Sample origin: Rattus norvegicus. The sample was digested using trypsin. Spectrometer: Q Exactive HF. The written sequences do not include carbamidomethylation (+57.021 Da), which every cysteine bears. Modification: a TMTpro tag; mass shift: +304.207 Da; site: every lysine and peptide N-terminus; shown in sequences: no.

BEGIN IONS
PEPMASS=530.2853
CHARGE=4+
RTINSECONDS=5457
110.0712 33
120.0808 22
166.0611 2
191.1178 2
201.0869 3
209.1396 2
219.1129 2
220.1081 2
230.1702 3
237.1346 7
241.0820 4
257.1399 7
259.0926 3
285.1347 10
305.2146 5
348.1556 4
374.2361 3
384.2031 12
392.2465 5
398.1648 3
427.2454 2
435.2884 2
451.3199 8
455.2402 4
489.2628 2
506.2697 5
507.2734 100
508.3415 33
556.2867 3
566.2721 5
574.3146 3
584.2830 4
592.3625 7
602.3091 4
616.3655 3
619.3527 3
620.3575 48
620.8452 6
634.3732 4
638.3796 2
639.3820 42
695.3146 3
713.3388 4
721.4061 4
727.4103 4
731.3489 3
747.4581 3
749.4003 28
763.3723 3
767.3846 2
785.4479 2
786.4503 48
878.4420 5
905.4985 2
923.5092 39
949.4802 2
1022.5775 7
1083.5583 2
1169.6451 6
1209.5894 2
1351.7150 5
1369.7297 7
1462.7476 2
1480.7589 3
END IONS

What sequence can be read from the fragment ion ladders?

With a charge of 4+, the precursor at m/z 530.2853 amounts to 2117.112 Da as a neutral molecule.

y series, reading in from the C-terminus, initial value water plus a proton (19.018):
y1 451.3199: +432.3021 = K(+304.21)
y2 508.3415: +57.0216 = G
y3 639.3820: +131.0405 = M
y4 786.4503: +147.0683 = F
y5 923.5092: +137.0589 = H
y6 1022.5775: +99.0683 = V
y7 1169.6451: +147.0676 = F
y9 1369.7297: +200.0846 = a mass that would fit A + E
The whole peptide (MH+) lies 748.39 above the last y ion, matching unidentified residues

b-ion ladder, read starting at the N-terminus, from a single proton (1.007):
b1 392.2465: +391.2392 = S with the terminal +304.21
b2 507.2734: +115.0269 = D
b3 620.3575: +113.0841 = L/I
b4 749.4003: +129.0428 = E
b5 878.4420: +129.0417 = E
b6 949.4802: +71.0382 = A

matched_peptide = SDLEEAFVHFMGK; calculated_mass = 2117.111 Da. The mass differences alone cannot distinguish L from I.

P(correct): 99%
Labelled peaks: 451.3199 [y(1)], 508.3415 [y(2)], 639.3820 [y(3)], 786.4503 [y(4)], 923.5092 [y(5)], 1022.5775 [y(6)], 1169.6451 [y(7)], 620.8452 [y(8)++], 1369.7297 [y(9)], 392.2465 [b(1)], 507.2734 [b(2)], 620.3575 [b(3)], 749.4003 [b(4)], 878.4420 [b(5)], 949.4802 [b(6)], 1351.7150 [y(9)-H2O], 1480.7589 [y(10)-H2O], 489.2628 [b(2)-H2O], 592.3625 [a(3)], 721.4061 [a(4)], 191.1178 [int(AF-CO)], 201.0869 [int(EA)], 209.1396 [int(VH-CO)], 219.1129 [int(AF)], 237.1346 [int(VH)], 241.0820 [int(EE-H2O)], 257.1399 [int(HF-CO)], 259.0926 [int(EE)], 285.1347 [int(HF)], 348.1556 [int(EAF)], 384.2031 [int(FVH)], 455.2402 [int(AFVH)], 110.0712 [immonium H], 120.0808 [immonium F], 305.2146 [whole tag]